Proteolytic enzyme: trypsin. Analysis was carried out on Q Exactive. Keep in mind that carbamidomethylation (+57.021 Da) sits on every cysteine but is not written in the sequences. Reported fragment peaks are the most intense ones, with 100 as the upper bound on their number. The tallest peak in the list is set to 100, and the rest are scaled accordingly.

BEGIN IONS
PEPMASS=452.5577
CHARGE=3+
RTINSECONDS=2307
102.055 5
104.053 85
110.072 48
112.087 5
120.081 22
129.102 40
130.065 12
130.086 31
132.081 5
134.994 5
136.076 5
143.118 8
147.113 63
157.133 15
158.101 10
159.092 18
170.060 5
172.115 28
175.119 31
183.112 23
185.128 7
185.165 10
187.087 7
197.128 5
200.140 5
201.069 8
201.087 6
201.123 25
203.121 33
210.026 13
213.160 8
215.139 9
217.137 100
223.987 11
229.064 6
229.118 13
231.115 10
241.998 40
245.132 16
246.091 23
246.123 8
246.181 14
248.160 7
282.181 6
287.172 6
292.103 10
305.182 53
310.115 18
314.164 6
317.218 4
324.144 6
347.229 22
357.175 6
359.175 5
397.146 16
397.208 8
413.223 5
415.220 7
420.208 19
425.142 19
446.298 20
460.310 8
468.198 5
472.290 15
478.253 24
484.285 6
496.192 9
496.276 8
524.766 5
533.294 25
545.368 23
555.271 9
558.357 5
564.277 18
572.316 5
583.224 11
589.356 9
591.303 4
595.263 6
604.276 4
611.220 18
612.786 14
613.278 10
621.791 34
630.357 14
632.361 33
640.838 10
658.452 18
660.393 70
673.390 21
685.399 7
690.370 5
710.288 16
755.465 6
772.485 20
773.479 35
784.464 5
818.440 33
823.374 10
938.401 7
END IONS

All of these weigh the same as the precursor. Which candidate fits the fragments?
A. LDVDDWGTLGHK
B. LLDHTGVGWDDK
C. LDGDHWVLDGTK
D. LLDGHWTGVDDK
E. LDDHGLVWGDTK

It's C: LDGDHWVLDGTK. Matched b and y ions by option: 4 for A, 3 for B, 12 for C, 2 for D and 7 for E.

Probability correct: 99%
Fragment assignments: 147.11 -> y_1, 248.16 -> y_2, 305.18 -> y_3, 420.21 -> y_4, 533.29 -> y_5, 632.36 -> y_6, 818.44 -> y_7, 478.25 -> y_8 2+, 564.28 -> y_10 2+, 621.79 -> y_11 2+, 229.12 -> b_2, 823.37 -> b_7, 129.10 -> y_1-H2O, 130.09 -> y_1-NH3, 287.17 -> y_3-H2O, 555.27 -> y_10-H2O 2+, 612.79 -> y_11-H2O 2+, 613.28 -> y_11-NH3 2+, 201.12 -> a_2, 310.12 -> internal GDH, 425.14 -> internal DGDH, 496.19 -> internal GDHW, 110.07 -> imm H, 159.09 -> imm W